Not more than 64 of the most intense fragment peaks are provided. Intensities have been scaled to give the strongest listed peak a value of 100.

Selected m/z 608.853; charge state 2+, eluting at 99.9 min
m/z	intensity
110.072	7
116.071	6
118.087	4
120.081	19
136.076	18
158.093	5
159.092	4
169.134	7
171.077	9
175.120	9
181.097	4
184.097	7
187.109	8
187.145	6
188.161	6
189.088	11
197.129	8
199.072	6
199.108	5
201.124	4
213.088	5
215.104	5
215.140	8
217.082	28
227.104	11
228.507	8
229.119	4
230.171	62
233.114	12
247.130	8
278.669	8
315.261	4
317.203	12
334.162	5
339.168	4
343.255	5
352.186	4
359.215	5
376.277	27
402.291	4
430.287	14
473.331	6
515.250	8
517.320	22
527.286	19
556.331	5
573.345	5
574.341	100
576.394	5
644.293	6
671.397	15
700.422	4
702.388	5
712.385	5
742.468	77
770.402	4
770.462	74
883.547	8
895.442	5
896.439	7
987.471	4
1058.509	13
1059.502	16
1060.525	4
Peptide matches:
1) (tmt)-SISGPVITDV [99%]
Elemental formula: C51[13C]4H94N11[15N]O18
Intensity explained: 52%
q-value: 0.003
From protein: Multifunctional protein URA2 (URA2, P07259)
Residues: 1551-1560
Taxon: Saccharomyces cerevisiae
Specificity: one end was not made by the enzyme
Residues the ladder does not order: none
Marked peaks: 118.087: y1, 215.104: y2-H2O, 230.171: tag ion, 233.114: y2, 317.203: b1, 334.162: y3, 402.291: a2, 430.287: b2, 517.320: b3, 556.331: b4-H2O, 574.341: b4, 671.397: b5, 742.468: a6, 770.462: b6, 883.547: b7

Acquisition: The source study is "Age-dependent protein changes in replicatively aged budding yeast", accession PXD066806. Derived from Saccharomyces cerevisiae. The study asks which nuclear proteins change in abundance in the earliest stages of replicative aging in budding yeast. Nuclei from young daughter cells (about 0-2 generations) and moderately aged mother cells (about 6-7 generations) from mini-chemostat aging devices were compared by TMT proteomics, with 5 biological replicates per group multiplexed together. Experimental condition: strain: BY4743 (diploid); material: isolated nuclei. Digestion: trypsin. The spectra were recorded on Q Exactive.